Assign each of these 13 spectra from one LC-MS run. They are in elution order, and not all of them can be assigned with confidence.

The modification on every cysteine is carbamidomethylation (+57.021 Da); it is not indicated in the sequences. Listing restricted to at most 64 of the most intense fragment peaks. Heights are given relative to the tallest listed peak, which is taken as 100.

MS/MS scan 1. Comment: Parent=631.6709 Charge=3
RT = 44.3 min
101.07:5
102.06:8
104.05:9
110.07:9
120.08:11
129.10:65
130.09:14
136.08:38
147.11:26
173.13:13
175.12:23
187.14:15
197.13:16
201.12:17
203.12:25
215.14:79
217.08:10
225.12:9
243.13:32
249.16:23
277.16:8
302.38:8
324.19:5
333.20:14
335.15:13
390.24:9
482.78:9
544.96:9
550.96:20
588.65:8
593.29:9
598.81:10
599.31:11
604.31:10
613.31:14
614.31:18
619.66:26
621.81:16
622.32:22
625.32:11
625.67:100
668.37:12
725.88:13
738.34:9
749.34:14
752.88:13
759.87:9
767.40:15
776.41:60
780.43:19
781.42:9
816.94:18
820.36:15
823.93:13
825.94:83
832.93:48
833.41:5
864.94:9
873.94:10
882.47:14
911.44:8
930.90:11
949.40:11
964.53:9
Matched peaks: 101.07 is Q immonium, 102.06 is a1, 120.08 is F immonium, 129.10 is y1-18, 130.09 is y1-17, 147.11 is y1, 173.13 is int. VT-28, 201.12 is int. VT, 215.14 is a2, 217.08 is int. TD, 225.12 is b2-18, 243.13 is b2, 324.19 is b3-18, 333.20 is y5^2, 390.24 is y3, 482.78 is y8^2, 550.96 is y14^3, 588.65 is y15^3, 604.31 is y10^2, 625.67 is parent-18^3, 668.37 is y11^2, 725.88 is y12^2, 767.40 is y13-18^2, 776.41 is y13^2, 780.43 is y6, 816.94 is y14-18^2, 825.94 is y14^2, 864.94 is b15-18^2, 873.94 is b15^2, 882.47 is y15^2, 911.44 is b8-18
Ranking: {"EIVTDKQDALDFKKDK": "high, 99%"}
Modified residues: none | Matched intensity: 59% | Bond coverage: 11 of 15 | Taxon: Homo sapiens

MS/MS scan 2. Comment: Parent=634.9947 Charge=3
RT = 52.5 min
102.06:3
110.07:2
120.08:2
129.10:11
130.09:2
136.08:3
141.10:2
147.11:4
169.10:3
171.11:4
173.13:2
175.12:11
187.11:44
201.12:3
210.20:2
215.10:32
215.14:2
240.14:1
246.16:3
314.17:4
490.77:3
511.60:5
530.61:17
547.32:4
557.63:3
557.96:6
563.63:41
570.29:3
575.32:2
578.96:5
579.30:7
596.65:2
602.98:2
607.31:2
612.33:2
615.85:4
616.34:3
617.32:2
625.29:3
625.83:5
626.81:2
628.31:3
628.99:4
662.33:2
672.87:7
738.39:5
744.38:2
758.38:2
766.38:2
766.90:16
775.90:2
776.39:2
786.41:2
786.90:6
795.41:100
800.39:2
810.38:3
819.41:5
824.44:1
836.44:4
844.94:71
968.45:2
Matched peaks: 102.06 is E immonium, 110.07 is H immonium, 171.11 is int. GI, 175.12 is y1, 187.11 is a2, 215.10 is b2, 314.17 is b3, 490.77 is y8^2, 530.61 is y14^3, 547.32 is y9^2, 563.63 is y15^3, 596.65 is y16^3, 615.85 is y10^2, 672.87 is y11^2, 738.39 is y12^2, 758.38 is y13-17^2, 766.90 is y13^2, 786.41 is y14-18^2, 786.90 is y14-17^2, 795.41 is y14^2, 824.44 is y7, 836.44 is y15-17^2, 844.94 is y15^2
Ranking: {"DVVGGMNHLRENGIVHR": "high, 99%"}
Modified residues: none | Matched intensity: 77% | Bond coverage: 11 of 16 | Taxon: Homo sapiens

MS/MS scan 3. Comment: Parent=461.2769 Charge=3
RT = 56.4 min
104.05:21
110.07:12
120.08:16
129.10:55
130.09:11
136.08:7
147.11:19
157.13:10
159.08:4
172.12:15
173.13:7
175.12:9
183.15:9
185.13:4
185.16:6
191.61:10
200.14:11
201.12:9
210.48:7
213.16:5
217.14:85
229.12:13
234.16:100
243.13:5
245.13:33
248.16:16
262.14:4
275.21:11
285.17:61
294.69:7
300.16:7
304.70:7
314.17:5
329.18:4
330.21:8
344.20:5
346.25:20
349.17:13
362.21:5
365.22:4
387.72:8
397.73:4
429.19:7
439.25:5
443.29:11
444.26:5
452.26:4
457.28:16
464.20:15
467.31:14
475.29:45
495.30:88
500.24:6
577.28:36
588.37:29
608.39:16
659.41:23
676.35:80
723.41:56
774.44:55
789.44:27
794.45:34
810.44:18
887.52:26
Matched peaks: 129.10 is y1-18, 130.09 is y1-17, 147.11 is y1, 157.13 is int. AI-28, 185.13 is int. AI, 191.61 is b3^2, 200.14 is int. AK, 201.12 is int. LD-28, 229.12 is int. LD, 243.13 is int. IE, 248.16 is b4^2, 275.21 is y2, 285.17 is b2, 294.69 is y5^2, 300.16 is int. LDA, 304.70 is b5^2, 314.17 is int. AIE, 329.18 is int. EAK, 330.21 is y6^2, 346.25 is y3, 362.21 is b6^2, 387.72 is y7^2, 397.73 is b7^2, 429.19 is int. DAIE, 444.26 is y8^2, 457.28 is y4-18, 467.31 is a4, 475.29 is y4, 495.30 is b4, 588.37 is y5, 608.39 is b5, 659.41 is y6, 723.41 is b6, 774.44 is y7, 794.45 is b7, 887.52 is y8
Ranking: {"RQPILDAIEAKK": "high, 99%"}
Modified residues: none | Matched intensity: 56% | Bond coverage: 10 of 11 | Taxon: Homo sapiens

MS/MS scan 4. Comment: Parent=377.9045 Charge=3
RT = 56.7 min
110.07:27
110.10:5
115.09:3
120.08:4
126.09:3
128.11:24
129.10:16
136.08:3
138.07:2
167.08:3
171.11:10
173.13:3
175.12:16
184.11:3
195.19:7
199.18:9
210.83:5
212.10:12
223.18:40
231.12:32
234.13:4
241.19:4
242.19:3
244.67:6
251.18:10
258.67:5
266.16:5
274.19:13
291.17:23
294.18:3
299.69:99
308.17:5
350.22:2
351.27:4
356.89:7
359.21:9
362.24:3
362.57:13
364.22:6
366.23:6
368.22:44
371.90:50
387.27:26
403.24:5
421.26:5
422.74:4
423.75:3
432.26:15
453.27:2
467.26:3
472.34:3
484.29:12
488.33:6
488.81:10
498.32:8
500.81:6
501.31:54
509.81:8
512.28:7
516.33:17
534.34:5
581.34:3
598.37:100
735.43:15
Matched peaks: 110.07 is H immonium, 128.11 is a1, 175.12 is y1, 184.11 is int. PN-28, 212.10 is int. PN, 241.19 is a2, 242.19 is int. LK, 251.18 is b2-18, 258.67 is b4-18^2, 266.16 is int. KH, 274.19 is y2, 291.17 is y5-17^2, 299.69 is y5^2, 364.22 is b6-18^2, 368.22 is y6^2, 371.90 is parent-18^3, 387.27 is y3, 423.75 is y7-17^2, 432.26 is y7^2, 484.29 is y4-17, 488.81 is y8^2, 501.31 is y4, 516.33 is b4-18, 534.34 is b4, 581.34 is y5-17, 598.37 is y5, 735.43 is y6
Ranking: {"(ac)-LLKHPNIVR": "high, 99%"}
Modified residues: acetylation on the N-terminus | Matched intensity: 70% | Bond coverage: 8 of 8

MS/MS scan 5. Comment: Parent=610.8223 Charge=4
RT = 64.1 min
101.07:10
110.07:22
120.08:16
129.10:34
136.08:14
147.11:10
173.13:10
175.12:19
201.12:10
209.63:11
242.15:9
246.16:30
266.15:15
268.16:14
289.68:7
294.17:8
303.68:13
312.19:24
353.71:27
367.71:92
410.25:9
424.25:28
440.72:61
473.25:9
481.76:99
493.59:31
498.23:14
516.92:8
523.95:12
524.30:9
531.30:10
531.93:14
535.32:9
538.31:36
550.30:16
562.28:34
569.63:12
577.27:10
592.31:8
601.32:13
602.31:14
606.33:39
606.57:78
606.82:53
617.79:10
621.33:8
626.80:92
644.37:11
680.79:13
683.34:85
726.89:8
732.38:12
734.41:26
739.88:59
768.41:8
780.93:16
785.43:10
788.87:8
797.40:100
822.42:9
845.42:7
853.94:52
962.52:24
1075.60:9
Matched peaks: 101.07 is Q immonium, 110.07 is H immonium, 136.08 is Y immonium, 175.12 is y1, 242.15 is int. LQ, 246.16 is y2, 266.15 is y4^2, 268.16 is b4^2, 294.17 is b2, 303.68 is b5^2, 367.71 is b6^2, 424.25 is b7^2, 440.72 is y7^2, 473.25 is b8-17^2, 481.76 is b8^2, 493.59 is y12^3, 498.23 is y8^2, 531.30 is y4, 531.93 is y13^3, 538.31 is b9^2, 562.28 is y9^2, 569.63 is y14^3, 606.57 is parent-17^4, 606.82 is parent-17^4 isotope, 617.79 is y10-18^2, 626.80 is y10^2, 683.34 is y11^2, 732.38 is b18^3, 734.41 is b6, 739.88 is y12^2, 768.41 is y19^3, 780.93 is b13^2, 797.40 is y13^2, 845.42 is y14-17^2, 853.94 is y14^2, 962.52 is b8, 1075.60 is b9
Ranking: {"HRLQAQLDLIEKDYADREAR": "high, 99%"}
Modified residues: none | Matched intensity: 77% | Bond coverage: 15 of 19 | Taxon: Homo sapiens

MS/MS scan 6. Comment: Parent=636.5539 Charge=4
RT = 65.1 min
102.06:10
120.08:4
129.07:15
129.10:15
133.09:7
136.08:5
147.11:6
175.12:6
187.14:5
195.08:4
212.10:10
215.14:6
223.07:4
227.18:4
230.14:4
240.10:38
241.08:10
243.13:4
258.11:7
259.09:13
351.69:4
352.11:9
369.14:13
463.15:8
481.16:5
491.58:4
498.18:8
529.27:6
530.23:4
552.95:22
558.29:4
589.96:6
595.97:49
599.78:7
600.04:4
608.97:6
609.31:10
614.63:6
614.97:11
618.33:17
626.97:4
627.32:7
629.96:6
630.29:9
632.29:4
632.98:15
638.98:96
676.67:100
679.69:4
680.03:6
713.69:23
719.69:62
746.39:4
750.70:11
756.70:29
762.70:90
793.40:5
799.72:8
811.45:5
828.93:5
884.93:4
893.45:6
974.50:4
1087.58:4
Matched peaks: 102.06 is a1, 175.12 is y1, 215.14 is int. EL-28, 230.14 is y3^2, 240.10 is b2-18, 241.08 is b2-17, 243.13 is int. EL, 258.11 is b2, 259.09 is int. EE, 351.69 is y5^2, 369.14 is b3-18, 491.58 is y11^3, 498.18 is b4-18, 529.27 is y12^3, 552.95 is y13^3, 558.29 is y8^2, 595.97 is y14^3, 638.98 is y15^3, 676.67 is y16^3, 719.69 is y17^3, 762.70 is y18^3, 793.40 is y12^2, 828.93 is y13^2, 884.93 is y14-17^2, 893.45 is y14^2
Ranking: {"EQEELEEALEVERQENEQRR": "high, 99%"}
Modified residues: none | Matched intensity: 65% | Bond coverage: 12 of 19 | Taxon: Homo sapiens

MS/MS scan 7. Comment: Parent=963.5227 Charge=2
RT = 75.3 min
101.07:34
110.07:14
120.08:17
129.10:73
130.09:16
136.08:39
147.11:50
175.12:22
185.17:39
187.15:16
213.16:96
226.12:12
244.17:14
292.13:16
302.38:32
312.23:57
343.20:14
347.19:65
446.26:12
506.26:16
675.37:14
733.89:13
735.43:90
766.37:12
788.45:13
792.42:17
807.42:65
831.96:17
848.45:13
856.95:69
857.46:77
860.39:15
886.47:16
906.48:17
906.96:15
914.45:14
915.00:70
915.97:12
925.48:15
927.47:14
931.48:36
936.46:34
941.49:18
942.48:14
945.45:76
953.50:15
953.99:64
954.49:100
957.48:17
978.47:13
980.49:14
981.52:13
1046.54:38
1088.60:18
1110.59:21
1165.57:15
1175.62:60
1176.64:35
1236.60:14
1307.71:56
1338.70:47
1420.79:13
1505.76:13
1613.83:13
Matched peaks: 101.07 is Q immonium, 120.08 is F immonium, 129.10 is y1-18, 130.09 is y1-17, 136.08 is Y immonium, 147.11 is y1, 185.17 is a2, 213.16 is b2, 292.13 is int. QY, 312.23 is b3, 343.20 is int. LQT, 347.19 is y3, 446.26 is y4, 675.37 is y6, 733.89 is y13^2, 788.45 is y7, 807.42 is y14^2, 848.45 is y15-17^2, 856.95 is y15^2, 906.48 is y16^2, 1088.60 is y10, 1175.62 is y11, 1338.70 is y12, 1613.83 is y14
Ranking: {"IVVFQYSDGKLQTVAEK selected as M+1": "fairly high, 90%"}
Modified residues: none | Matched intensity: 44% | Bond coverage: 12 of 16 | Taxon: Homo sapiens

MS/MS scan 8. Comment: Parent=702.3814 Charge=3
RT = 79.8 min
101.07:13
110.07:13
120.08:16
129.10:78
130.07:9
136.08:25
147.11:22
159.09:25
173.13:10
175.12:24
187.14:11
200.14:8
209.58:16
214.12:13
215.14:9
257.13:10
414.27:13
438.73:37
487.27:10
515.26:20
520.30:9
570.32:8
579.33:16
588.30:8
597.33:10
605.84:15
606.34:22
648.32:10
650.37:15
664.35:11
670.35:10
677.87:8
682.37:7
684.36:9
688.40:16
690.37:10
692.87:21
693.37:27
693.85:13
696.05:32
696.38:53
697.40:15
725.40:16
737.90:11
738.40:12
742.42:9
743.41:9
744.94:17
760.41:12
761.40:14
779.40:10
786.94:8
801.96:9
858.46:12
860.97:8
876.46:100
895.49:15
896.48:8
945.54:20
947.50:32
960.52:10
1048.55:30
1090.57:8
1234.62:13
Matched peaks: 101.07 is a1, 120.08 is F immonium, 136.08 is Y immonium, 159.09 is W immonium, 175.12 is y1, 200.14 is int. AK, 257.13 is b3, 438.73 is y8^2, 487.27 is int. KWTA, 515.26 is b5-17, 520.30 is b9-17^2, 570.32 is b10-18^2, 579.33 is y5, 605.84 is b11-18^2, 606.34 is b11-17^2, 650.37 is y6, 696.05 is parent-18^3, 696.38 is parent-17^3, 725.40 is b7-17, 738.40 is y13^2, 742.42 is b7, 761.40 is y7-18, 779.40 is y7, 786.94 is y14^2, 858.46 is y8-18, 876.46 is y8, 947.50 is y9, 1048.55 is y10, 1234.62 is y11
Ranking: {"QGAKFPIKWTAPEAALYGR selected as M+1": "fairly high, 90%"}
Modified residues: none | Matched intensity: 55% | Bond coverage: 12 of 18

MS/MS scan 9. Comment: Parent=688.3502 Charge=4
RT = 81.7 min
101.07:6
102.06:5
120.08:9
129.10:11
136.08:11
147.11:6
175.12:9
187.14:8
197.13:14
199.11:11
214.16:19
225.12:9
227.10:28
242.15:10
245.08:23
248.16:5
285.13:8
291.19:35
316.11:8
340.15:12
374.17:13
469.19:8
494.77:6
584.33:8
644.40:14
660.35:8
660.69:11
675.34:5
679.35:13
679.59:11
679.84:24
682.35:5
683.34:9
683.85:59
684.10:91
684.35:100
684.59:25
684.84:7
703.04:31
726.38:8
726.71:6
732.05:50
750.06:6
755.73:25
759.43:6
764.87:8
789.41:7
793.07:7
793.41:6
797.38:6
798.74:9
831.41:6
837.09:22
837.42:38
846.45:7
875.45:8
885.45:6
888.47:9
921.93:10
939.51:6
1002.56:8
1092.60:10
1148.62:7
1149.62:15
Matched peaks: 101.07 is a1, 102.06 is E immonium, 175.12 is y1, 214.16 is a2, 225.12 is b2-17, 242.15 is b2, 245.08 is int. DE, 291.19 is y4^2, 316.11 is int. DEA, 340.15 is b3-17, 469.19 is b4-17, 660.35 is y16^3, 660.69 is y16^3 isotope, 683.85 is parent-18^4, 684.10 is parent-18^4 isotope, 684.35 is parent-18^4 2nd isotope, 703.04 is y18^3, 732.05 is y19^3, 755.73 is y20^3, 798.74 is y21^3, 837.09 is y22^3, 837.42 is y22^3 isotope, 1149.62 is y9-18
Ranking: {"QLDEASGANDEIVQLRSEVDHLRR": "fairly high, 90%"}
Modified residues: none | Matched intensity: 61% | Bond coverage: 8 of 23 | Taxon: Homo sapiens

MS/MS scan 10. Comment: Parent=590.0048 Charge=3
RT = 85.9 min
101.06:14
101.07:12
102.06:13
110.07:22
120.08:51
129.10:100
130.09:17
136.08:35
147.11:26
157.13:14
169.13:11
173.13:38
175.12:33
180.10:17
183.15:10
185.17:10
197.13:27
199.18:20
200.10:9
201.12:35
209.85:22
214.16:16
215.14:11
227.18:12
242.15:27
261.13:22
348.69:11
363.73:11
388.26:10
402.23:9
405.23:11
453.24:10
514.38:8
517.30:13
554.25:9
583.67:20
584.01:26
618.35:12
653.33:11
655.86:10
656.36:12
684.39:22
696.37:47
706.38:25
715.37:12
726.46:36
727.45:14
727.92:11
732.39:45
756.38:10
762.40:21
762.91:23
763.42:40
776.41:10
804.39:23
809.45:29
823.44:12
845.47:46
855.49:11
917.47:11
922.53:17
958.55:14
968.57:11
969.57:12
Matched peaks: 101.07 is Q immonium, 102.06 is E immonium, 129.10 is y1-18, 130.09 is y1-17, 147.11 is y1, 201.12 is a2, 242.15 is int. GAI, 348.69 is b6^2, 388.26 is y4, 405.23 is b7^2, 453.24 is int. PQNL, 517.30 is y5, 583.67 is parent-18^3, 584.01 is parent-18^3 isotope, 618.35 is y6, 696.37 is b6, 715.37 is y7-17, 732.39 is y7, 809.45 is b7, 845.47 is y8, 958.55 is y9
Ranking: {"DLKPQNLLINTEGAIK selected as M+1": "fairly high, 90%"}
Modified residues: none | Matched intensity: 41% | Bond coverage: 8 of 15 | Taxon: Homo sapiens

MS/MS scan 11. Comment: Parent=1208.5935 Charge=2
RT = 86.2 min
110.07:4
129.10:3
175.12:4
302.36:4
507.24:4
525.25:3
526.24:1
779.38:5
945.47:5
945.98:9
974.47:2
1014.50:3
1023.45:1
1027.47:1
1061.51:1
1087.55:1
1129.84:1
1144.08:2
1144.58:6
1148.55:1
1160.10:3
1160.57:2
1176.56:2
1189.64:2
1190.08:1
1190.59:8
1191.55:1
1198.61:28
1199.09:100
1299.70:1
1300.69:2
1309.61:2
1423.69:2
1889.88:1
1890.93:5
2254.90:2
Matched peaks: 110.07 is H immonium, 175.12 is y1, 779.38 is y7, 945.98 is y17^2, 1014.50 is y18^2, 1023.45 is y9, 1144.58 is y20^2, 1191.55 is y11-17, 1309.61 is y12, 1890.93 is y17
Ranking: {"QLFHPEQ(deam)LITGKEDAANNYAR": "medium, 75%", "QLFHPEQLITGKEDAANNYAR selected as M+1": "very low, 10%", "other": "very low, 15%"}

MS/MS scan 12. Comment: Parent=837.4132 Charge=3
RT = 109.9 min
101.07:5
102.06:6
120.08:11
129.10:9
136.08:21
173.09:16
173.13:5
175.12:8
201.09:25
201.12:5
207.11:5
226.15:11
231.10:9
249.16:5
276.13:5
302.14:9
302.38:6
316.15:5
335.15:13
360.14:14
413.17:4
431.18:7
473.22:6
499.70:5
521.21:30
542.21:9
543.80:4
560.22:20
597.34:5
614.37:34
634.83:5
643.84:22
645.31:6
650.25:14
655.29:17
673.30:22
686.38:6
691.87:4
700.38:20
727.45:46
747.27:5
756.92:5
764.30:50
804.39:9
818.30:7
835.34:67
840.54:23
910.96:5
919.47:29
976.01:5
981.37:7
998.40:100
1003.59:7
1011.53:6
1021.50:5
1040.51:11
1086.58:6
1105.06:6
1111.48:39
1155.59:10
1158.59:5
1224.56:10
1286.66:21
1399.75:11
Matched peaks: 101.07 is Q immonium, 102.06 is E immonium, 120.08 is F immonium, 136.08 is Y immonium, 173.09 is a2, 175.12 is y1, 201.09 is b2, 226.15 is int. PK, 231.10 is int. ET, 276.13 is int. FQ, 302.14 is b3, 335.15 is y2, 360.14 is int. ETE, 413.17 is b4-18, 431.18 is b4, 473.22 is int. TEEI, 499.70 is y8^2, 521.21 is y4, 542.21 is b5-18, 560.22 is b5, 614.37 is int. PKIFQ, 634.83 is b11-18^2, 643.84 is b11^2, 645.31 is a6, 650.25 is y5, 655.29 is b6-18, 673.30 is b6, 691.87 is b12-17^2, 700.38 is b12^2, 727.45 is int. PKIFQI, 747.27 is y6-17, 756.92 is b13^2, 764.30 is y6, 818.30 is y7-17, 835.34 is y7, 910.96 is y15-17^2, 919.47 is y15^2, 976.01 is y16^2, 981.37 is y8-17, 998.40 is y8, 1011.53 is b9, 1105.06 is y18^2, 1111.48 is y9, 1155.59 is y19^2, 1224.56 is y10, 1286.66 is b11, 1399.75 is b12
Ranking: {"AETEEIPKIFQILYANEGECR": "high, 99%"}
Modified residues: only the fixed ones | Matched intensity: 87% | Bond coverage: 15 of 20 | Taxon: Homo sapiens

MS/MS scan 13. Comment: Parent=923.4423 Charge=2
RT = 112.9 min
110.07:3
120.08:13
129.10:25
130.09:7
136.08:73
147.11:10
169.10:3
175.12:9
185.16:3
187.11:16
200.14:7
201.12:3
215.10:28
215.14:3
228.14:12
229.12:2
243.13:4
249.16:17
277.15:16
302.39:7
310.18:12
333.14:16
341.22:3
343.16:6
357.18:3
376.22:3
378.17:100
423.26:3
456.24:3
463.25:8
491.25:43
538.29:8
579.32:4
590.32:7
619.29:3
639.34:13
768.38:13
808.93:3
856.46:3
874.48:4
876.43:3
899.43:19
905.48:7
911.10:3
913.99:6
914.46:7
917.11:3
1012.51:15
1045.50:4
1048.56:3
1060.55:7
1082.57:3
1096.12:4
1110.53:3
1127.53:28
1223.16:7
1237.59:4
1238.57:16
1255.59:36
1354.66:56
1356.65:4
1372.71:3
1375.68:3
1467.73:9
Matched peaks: 129.10 is y1-18, 130.09 is y1-17, 136.08 is Y immonium, 147.11 is y1, 187.11 is a2, 200.14 is int. VQ-28, 201.12 is int. DL-28, 215.10 is b2, 228.14 is int. VQ, 229.12 is int. DL, 249.16 is int. YI-28, 277.15 is int. YI, 310.18 is y2, 341.22 is int. IVQ, 343.16 is int. VQD, 357.18 is int. QDL, 376.22 is int. VYI, 378.17 is b3, 423.26 is y3, 456.24 is int. IVQD, 463.25 is a4, 491.25 is b4, 538.29 is y4, 590.32 is b5, 619.29 is y10-18^2, 639.34 is y5, 768.38 is y6, 899.43 is y7, 1012.51 is y8, 1127.53 is y9, 1237.59 is y10-18, 1238.57 is y10-17, 1255.59 is y10, 1354.66 is y11, 1467.73 is y12
Ranking: {"DVYIVQDLMETDLYK selected as M+1": "fairly high, 90%"}
Modified residues: none | Matched intensity: 82% | Bond coverage: 13 of 14

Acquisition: Derived from Homo sapiens. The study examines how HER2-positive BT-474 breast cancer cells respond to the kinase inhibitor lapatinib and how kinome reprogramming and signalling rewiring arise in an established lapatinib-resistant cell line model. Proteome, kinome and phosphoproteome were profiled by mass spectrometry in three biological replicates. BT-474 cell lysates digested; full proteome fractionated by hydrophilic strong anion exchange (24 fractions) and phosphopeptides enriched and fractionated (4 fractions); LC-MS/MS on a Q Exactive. Sample conditions: material: cultured breast cancer cells. The proteins had been digested by trypsin. How were the ions fragmented? By HCD.